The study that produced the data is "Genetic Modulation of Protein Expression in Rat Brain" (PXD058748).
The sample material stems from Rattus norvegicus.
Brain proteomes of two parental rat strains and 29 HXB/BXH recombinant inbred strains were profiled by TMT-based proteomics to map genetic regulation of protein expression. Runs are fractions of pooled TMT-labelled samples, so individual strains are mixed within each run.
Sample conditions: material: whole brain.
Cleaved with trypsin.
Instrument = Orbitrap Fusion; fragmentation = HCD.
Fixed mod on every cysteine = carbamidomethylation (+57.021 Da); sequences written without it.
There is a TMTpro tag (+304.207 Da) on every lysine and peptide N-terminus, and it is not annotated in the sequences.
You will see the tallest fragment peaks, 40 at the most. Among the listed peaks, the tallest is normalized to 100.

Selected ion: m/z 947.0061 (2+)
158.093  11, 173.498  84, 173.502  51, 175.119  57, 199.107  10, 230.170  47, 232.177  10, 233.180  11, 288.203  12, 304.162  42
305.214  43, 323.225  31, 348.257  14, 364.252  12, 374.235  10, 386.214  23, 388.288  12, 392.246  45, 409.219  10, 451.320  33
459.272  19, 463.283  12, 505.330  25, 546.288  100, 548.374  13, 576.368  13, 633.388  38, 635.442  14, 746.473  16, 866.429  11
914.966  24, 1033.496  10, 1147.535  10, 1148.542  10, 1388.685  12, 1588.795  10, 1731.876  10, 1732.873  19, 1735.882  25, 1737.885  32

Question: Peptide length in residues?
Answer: Its length is 14 residues.

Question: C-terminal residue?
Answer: Arginine [R].

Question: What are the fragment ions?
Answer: 175.12 y1 | 304.16 y2 | 546.29 y4 | 1033.50 y9 | 1147.54 y10 | 1388.69 y12 | 392.25 b1 | 505.33 b2 | 633.39 b3 | 746.47 b4 | 158.09 y1-NH3 | 364.25 a1 | 305.21 intact tag | 1148.54 y10 13C

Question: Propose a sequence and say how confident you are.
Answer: SLQLNGMALDLEER
Confidence in the match: near certain
Alternatives: none close